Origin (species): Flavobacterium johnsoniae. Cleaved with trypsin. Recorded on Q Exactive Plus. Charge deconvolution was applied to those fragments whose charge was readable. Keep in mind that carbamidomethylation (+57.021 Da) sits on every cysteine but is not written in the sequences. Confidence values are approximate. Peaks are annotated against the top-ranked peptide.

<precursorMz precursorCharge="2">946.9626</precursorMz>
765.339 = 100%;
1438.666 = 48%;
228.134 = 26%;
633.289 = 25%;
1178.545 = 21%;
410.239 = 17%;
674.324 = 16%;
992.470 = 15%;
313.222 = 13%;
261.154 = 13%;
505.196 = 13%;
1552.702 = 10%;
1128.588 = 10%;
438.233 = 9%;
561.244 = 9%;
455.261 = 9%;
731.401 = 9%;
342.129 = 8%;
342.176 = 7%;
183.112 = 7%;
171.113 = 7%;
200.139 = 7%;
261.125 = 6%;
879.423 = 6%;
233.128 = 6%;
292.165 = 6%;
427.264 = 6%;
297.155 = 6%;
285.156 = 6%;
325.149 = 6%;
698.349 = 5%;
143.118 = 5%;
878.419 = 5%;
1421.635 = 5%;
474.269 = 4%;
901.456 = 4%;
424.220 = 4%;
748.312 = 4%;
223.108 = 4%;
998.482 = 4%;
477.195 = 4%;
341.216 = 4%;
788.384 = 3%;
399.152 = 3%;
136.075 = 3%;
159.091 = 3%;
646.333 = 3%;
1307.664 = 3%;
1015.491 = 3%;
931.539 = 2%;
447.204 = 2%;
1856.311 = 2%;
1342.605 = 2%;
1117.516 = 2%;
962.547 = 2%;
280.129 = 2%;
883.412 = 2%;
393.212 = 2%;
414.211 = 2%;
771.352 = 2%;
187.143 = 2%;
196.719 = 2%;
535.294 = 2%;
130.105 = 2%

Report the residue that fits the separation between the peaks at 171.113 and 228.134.
Between the peaks lies a gap of 57.021, matching glycine (G), for which the residue mass is 57.021.

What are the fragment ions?
y2 +KN 261.154
y3 +Y 424.220
y6 +PDE 765.339
y7 +I 878.419
y8 +N 992.470
y9 +W 1178.545
y11 +PY 1438.666
y12 +N 1552.702
b2 +LG 171.113
b3 +G 228.134
b4 +L 341.216
b5 +N 455.261
b8 +PYW 901.456
b9 +N 1015.491
b10 +I 1128.588
y6-NH3 748.312
y11-NH3 1421.635
b5-NH3 438.233
b6-NH3 535.294
b7-NH3 698.349
b9-NH3 998.482
a2 143.118
a3 200.139
a4 313.222
a5 427.264
internal PY-CO 233.128
internal PY 261.125
internal GLN 285.156
internal YK 292.165
internal PDE 342.129
internal GGLN 342.176
internal WNI 414.211
internal PYW 447.204
internal PDEY 505.196
internal NPYW 561.244
internal PDEYK 633.289
internal PYWNI 674.324
imm. Y 136.075
imm. W 159.091

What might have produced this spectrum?
#1 LGGLNPYWNIPDEYKN: secure, 99%